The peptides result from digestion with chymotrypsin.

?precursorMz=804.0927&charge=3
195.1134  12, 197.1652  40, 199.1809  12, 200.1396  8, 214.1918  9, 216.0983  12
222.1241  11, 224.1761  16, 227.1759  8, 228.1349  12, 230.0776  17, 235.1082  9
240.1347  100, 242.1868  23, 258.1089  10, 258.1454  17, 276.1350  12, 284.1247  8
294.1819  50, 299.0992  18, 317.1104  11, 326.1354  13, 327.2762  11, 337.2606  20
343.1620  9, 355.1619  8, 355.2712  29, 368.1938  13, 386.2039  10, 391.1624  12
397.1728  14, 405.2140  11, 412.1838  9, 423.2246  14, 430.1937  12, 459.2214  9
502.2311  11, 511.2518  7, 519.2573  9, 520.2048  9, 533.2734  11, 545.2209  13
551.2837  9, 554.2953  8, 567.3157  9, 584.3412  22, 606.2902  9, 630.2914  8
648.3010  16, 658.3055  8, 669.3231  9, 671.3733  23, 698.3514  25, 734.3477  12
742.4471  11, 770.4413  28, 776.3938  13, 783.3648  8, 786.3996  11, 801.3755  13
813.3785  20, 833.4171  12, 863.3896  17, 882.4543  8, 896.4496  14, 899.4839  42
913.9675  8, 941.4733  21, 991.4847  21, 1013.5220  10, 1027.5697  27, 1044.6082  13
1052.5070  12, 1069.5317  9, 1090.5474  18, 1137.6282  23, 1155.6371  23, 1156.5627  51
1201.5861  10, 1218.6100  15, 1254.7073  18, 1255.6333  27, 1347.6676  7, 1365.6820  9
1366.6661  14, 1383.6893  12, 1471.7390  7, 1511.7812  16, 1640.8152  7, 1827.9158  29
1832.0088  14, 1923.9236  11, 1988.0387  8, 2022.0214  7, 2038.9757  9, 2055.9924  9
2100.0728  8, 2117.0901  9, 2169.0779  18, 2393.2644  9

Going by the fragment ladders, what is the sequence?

Precursor: m/z 804.0927; charge: 3+; neutral mass: 2409.256 Da.

Stepping through the y ions from the C-terminus, beginning from water plus a proton (19.018):
y2 294.1819: +275.1641 = possibly F + K
y3 423.2246: +129.0427 = E
y4 551.2837: +128.0591 = Q
y5 698.3514: +147.0677 = F
y6 813.3785: +115.0271 = D
y7 941.4733: +128.0948 = K
y8 1069.5317: +128.0584 = Q
y9 1156.5627: +87.0310 = S
y10 1255.6333: +99.0706 = V
y11 1383.6893: +128.0560 = Q
y12 1511.7812: +128.0919 = K
y13 1640.8152: +129.0340 = E
y? 2055.9924: +415.1772 = an open gap
y? 2169.0779: +113.0855 = L/I
The gap from the last y ion to the whole peptide (MH+) is 241.19, which corresponds to possibly K + L/I

The b ions, taken from the N-terminus, build up from a proton (1.007):
b2 242.1868: +241.1795 = possibly K + L/I
b3 355.2712: +113.0844 = L/I
b5 584.3412: +229.0700 = possibly D + N
b6 671.3733: +87.0321 = S
b7 770.4413: +99.0680 = V
b8 899.4839: +129.0426 = E
b9 1027.5697: +128.0858 = K
b10 1155.6371: +128.0674 = Q
b11 1254.7073: +99.0702 = V
b? 1988.0387: +733.3314 = an open gap
b? 2117.0901: +129.0514 = E
End of the b ladder to MH+ - H2O: 275.16 = possibly F + K

Sequence with mass gaps: {241.1795}L{229.0700}SVEKQVSQKDFQE{275.1641}. Read L as L or I.

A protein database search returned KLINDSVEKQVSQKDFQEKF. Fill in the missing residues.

241.1795: KL, 241.179 by calculation
229.0700: ND, 229.070 by calculation
275.1641: KF, 275.163 by calculation
Its calculated mass is 2409.254 Da, and the precursor gives 2409.256.

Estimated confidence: very high, 99%
Explained peaks:
| m/z | ion |
|---|---|
| 199.1809 | internal LI-CO |
| 200.1396 | internal IN-CO |
| 214.1918 | a2 |
| 216.0983 | internal SQ |
| 224.1761 | b2-H2O |
| 227.1759 | internal LI |
| 228.1349 | internal IN |
| 230.0776 | internal ND |
| 240.1347 | internal EK-H2O |
| 242.1868 | b2 |
| 258.1089 | internal QE |
| 258.1454 | internal EK |
| 276.1350 | internal FQ |
| 294.1819 | y2 |
| 299.0992 | internal NDS-H2O |
| 317.1104 | internal NDS |
| 327.2762 | a3 |
| 337.2606 | b3-H2O |
| 343.1620 | internal IND |
| 355.2712 | b3 |
| 368.1938 | internal EKQ-H2O |
| 386.2039 | internal EKQ |
| 391.1624 | internal DFQ |
| 405.2140 | y3-H2O |
| 423.2246 | y3 |
| 430.1937 | internal INDS |
| 459.2214 | internal SQKD |
| 519.2573 | internal QKDF |
| 520.2048 | internal DFQE |
| 533.2734 | y4-H2O |
| 551.2837 | y4 |
| 567.3157 | b5-NH3 |
| 584.3412 | b5 |
| 671.3733 | b6 |
| 698.3514 | y5 |
| 742.4471 | a7 |
| 770.4413 | b7 |
| 813.3785 | y6 |
| 882.4543 | b8-NH3 |
| 899.4839 | b8 |
| 913.9675 | y15++ |
| 941.4733 | y7 |
| 1027.5697 | b9 |
| 1052.5070 | y8-NH3 |
| 1069.5317 | y8 |
| 1137.6282 | b10-H2O |
| 1155.6371 | b10 |
| 1156.5627 | y9 |
| 1254.7073 | b11 |
| 1255.6333 | y10 |
| 1365.6820 | y11-H2O |
| 1366.6661 | y11-NH3 |
| 1383.6893 | y11 |
| 1511.7812 | y12 |
| 1640.8152 | y13 |
| 1988.0387 | b17 |
| 2038.9757 | y17-NH3 |
| 2055.9924 | y17 |
| 2100.0728 | b18-NH3 |
| 2117.0901 | b18 |
| 2169.0779 | y18 |